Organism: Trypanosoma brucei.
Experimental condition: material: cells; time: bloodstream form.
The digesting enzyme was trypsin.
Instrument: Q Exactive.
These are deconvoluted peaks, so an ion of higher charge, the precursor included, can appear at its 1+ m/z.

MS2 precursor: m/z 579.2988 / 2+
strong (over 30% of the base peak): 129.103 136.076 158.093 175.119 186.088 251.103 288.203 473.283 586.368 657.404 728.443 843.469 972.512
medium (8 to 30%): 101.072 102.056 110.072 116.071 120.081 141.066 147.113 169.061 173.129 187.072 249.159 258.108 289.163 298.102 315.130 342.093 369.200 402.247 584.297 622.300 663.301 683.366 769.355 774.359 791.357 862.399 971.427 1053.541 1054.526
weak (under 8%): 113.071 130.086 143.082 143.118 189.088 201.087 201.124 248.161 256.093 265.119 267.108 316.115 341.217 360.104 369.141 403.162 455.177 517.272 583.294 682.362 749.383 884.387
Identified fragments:
175.12 → y1
289.16 → y2
402.25 → y3
473.28 → y4
586.37 → y5
657.40 → y6
728.44 → y7
843.47 → y8
972.51 → y9
186.09 → b2
315.13 → b3
169.06 → b2-17
298.10 → b3-17
158.09 → a2
143.08 → internal-AA
187.07 → internal-DA
201.09 → internal-AE
258.11 → internal-DAA
316.12 → internal-AED
102.06 → immonium E
Best candidate: NAEDAALAINR (very strong, 99%)
Mods: none
Calculated mass: 1156.5836 Da
Error: -0.5 ppm
Matched intensity: 51%
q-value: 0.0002
Species: Trypanosoma brucei
Measured neutral mass: 1156.583 Da
Residues the ladder does not order: N1-A2